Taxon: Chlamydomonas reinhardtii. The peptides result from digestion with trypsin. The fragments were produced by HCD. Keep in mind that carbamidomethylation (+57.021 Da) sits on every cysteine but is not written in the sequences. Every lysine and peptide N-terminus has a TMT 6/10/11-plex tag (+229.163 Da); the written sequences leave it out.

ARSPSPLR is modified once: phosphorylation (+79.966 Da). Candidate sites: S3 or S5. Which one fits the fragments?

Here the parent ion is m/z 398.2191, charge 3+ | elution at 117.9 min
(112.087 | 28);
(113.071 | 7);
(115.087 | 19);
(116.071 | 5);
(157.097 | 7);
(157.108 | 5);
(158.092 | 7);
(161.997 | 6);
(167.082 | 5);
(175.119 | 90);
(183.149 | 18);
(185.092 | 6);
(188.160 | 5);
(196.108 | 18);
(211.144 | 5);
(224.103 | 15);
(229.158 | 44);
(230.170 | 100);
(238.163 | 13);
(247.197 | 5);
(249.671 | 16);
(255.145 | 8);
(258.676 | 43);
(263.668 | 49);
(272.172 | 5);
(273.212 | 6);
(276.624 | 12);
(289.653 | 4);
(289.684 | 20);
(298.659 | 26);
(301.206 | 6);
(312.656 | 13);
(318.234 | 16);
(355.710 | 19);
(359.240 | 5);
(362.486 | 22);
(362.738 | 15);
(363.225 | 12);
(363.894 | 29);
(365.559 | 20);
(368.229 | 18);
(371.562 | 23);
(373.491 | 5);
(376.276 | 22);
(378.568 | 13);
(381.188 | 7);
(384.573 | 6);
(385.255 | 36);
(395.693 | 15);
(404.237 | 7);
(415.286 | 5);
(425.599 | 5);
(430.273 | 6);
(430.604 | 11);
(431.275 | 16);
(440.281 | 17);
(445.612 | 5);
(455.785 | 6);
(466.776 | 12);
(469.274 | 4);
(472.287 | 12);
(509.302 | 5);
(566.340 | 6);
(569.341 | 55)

The observation of b3^2 at 312.656, y4 at 472.287 and y5 at 569.341 is consistent with S3 and inconsistent with S5. The site is S3, and the peptide is written ARS(+79.97)PSPLR.

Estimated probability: 99%
Assignments: 230.170 is intact tag, 175.119 is y1, 569.341 is y5, 263.668 is b3-H3PO4^2, 229.158 is b2^2, 385.255 is y3, 112.087 is imm. R-NH3, 365.559 is precursor-H3PO4^3, 355.710 is b5-H3PO4^2, 368.229 is y3-NH3, 440.281 is b2-NH3, 395.693 is b5-H2O^2, 312.656 is b3^2, 472.287 is y4, 158.092 is y1-NH3, 404.237 is b6-H3PO4^2, 273.212 is a1, 301.206 is b1, 157.108 is y1-H2O